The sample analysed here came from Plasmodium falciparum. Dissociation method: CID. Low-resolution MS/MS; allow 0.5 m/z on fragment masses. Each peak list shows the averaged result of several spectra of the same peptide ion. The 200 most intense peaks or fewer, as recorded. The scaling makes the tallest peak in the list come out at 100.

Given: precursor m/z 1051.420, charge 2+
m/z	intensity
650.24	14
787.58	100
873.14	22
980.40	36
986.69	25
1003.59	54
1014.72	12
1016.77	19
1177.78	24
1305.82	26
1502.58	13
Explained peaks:
- b5-18, 650.24
- y7, 787.58
- y11, 1305.82
- b13-98, 1502.58
First choice: M[+15.9949]T[+79.9663]GS[+79.9663]DEEFEIGDILEIK (prob. 60%); or anything else (prob. 40%)